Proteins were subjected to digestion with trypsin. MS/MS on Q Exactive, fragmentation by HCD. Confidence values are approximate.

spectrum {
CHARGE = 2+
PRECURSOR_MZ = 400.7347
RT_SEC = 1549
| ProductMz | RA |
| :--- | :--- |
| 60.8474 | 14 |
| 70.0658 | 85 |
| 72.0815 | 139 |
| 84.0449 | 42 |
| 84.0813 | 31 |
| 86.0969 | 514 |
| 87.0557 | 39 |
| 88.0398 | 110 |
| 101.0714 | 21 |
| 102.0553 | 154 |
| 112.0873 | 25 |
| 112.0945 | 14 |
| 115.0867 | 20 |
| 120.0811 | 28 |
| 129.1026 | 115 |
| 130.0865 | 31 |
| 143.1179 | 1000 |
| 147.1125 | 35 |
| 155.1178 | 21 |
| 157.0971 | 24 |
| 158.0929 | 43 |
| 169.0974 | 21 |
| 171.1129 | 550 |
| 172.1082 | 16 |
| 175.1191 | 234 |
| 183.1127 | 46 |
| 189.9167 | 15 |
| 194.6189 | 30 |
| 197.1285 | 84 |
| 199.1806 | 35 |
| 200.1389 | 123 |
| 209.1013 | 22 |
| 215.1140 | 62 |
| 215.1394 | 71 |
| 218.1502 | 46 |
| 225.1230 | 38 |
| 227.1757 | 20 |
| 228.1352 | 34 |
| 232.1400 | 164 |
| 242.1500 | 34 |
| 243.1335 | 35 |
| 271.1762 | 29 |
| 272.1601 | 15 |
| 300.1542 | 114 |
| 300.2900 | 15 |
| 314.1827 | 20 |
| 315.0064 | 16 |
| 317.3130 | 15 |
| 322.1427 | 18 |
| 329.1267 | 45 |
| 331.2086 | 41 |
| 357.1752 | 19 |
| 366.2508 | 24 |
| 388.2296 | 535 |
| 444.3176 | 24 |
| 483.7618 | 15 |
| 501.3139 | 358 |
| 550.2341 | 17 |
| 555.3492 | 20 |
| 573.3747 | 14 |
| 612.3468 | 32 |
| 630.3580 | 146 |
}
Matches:
#1 GLELGVGR (confidence 0.98)
Monoisotopic mass: 799.4552 Da; Intensity explained: 79%; Backbone bonds with an ion: 6 of 7
Ion assignments:
| m/z | ion |
|---|---|
| 175.1191 | y1 |
| 232.1400 | y2 |
| 331.2086 | y3 |
| 388.2296 | y4 |
| 194.6189 | y4(2+) |
| 501.3139 | y5 |
| 630.3580 | y6 |
| 171.1129 | b2 |
| 300.1542 | b3 |
| 158.0929 | y1-NH3 |
| 215.1140 | y2-NH3 |
| 314.1827 | y3-NH3 |
| 612.3468 | y6-H2O |
| 143.1179 | a2 |
| 272.1601 | a3 |
| 129.1026 | int. GV-CO |
| 157.0971 | int. GV |
| 215.1394 | int. LE-CO |
| 225.1230 | int. LE-H2O |
| 243.1335 | int. LE |
| 72.0815 | V immonium |
| 84.0449 | E-H2O immonium |
| 86.0969 | L/I immonium |
| 102.0553 | E immonium |
| 112.0873 | R-NH3 immonium |